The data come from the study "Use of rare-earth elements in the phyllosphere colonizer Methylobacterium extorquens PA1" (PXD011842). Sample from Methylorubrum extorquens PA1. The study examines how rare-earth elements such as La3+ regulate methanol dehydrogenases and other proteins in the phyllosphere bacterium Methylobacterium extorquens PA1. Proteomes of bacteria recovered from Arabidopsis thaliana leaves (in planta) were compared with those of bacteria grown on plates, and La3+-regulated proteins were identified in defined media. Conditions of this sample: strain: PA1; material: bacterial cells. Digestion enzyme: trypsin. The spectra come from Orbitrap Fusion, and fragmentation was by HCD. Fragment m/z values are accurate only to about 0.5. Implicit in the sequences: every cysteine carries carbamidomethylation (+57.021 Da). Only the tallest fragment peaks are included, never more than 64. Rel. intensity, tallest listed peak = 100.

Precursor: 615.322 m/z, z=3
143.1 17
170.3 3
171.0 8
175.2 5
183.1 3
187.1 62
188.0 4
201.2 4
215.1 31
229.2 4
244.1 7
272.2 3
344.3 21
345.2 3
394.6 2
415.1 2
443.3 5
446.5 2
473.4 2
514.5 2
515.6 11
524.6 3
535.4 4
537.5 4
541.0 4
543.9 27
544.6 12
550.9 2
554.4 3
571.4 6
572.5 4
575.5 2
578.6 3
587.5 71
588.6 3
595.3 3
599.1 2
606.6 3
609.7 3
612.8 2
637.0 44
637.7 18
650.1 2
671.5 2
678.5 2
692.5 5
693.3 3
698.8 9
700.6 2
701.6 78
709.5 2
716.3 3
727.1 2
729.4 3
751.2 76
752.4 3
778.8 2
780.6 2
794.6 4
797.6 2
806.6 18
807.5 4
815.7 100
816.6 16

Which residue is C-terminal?
Arginine [R].

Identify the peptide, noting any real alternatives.
TLEVEVSGPGSGRESALR
Posterior probability: 99%

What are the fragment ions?
175.2 = y1, 187.1 = a2, 215.1 = b2, 344.3 = b3, 443.3 = b4, 515.6 = y10++, 543.9 = y11++, 587.5 = y12++, 637.0 = y13++, 671.5 = b6, 701.6 = y14++, 751.2 = y15++, 806.6 = y16-H2O++, 815.7 = y16++